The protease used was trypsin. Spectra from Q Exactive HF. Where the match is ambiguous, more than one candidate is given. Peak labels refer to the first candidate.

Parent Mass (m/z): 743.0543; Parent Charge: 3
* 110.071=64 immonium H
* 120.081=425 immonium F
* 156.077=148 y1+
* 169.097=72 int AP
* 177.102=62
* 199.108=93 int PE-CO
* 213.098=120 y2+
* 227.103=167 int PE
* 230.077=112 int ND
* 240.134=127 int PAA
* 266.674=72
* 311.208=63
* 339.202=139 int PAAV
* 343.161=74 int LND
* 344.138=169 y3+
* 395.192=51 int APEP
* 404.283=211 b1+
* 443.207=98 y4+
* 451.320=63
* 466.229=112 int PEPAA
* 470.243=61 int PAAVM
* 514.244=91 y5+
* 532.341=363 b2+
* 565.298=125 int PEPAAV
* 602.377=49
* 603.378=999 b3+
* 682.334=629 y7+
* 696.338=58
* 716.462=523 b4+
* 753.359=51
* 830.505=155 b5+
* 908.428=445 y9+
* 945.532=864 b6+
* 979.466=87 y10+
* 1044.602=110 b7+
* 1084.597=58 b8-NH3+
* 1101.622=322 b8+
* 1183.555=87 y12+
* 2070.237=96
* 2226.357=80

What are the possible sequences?
[+304.2071]-VQALNDVGFAPEPAAVMGH [99%]